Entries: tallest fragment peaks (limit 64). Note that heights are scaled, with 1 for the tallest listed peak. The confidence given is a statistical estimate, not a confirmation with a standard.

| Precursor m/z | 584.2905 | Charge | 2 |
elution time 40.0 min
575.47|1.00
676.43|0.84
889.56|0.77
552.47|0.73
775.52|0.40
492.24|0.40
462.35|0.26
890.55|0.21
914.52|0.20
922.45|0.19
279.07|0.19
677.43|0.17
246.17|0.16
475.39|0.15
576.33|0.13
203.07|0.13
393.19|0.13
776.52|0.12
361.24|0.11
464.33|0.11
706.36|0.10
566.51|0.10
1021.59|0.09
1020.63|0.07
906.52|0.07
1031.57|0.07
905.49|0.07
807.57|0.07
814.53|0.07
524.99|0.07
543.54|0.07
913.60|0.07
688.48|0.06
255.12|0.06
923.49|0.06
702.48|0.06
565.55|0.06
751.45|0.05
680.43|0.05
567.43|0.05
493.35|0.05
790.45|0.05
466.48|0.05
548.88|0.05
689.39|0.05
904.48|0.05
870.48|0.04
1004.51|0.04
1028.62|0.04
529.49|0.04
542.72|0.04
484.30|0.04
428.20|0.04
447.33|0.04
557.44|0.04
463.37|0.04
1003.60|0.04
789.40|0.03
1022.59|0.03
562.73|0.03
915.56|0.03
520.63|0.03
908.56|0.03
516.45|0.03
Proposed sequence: M(ox)MNVTLTDVK [90%]; else MM(ox)NVTLTDVK [10%]
The peaks do not settle the modification site.
Mods: oxidation on M1 | Elemental formula: C48H86N12O17S2 | Intensity explained: 55% | From protein: L-threonine dehydratase catabolic TdcB (tdcB, Q182J9) | Position in protein: 1-10 | Species: Clostridioides difficile | Neutral mass: 1166.566 Da | Order taken from the database: T5-L6
Matched peaks under the best match: [(676.43, "y6"), (889.56, "y8"), (775.52, "y7"), (492.24, "b4"), (462.35, "y4"), (890.55, "y8 13C"), (922.45, "b8"), (279.07, "b2"), (677.43, "y6 13C"), (246.17, "y2"), (393.19, "b3"), (776.52, "y7 13C"), (361.24, "y3"), (464.33, "a4"), (706.36, "b6"), (1021.59, "b9"), (1020.63, "y9"), (905.49, "b8-NH3"), (923.49, "b8 13C"), (493.35, "b4 13C"), (790.45, "b7-NH3"), (904.48, "b8-H2O"), (1004.51, "b9-NH3"), (557.44, "y5-H2O"), (463.37, "y4 13C"), (789.40, "b7-H2O"), (1022.59, "b9 13C")]

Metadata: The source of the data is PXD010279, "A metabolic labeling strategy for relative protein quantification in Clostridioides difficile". Sample source (organism): Clostridioides difficile 630. Sample conditions: strain: 630Δerm; material: cells; extract: cytosolic protein fraction; medium: brain heart infusion (BHI) complex medium; time: late exponential phase; internal standard: 15N-labelled cells grown on 15N-CDCM. Enzyme: trypsin. Acquired on LTQ Orbitrap Velos with CID. The fragment scans are low resolution (about ±0.5 m/z).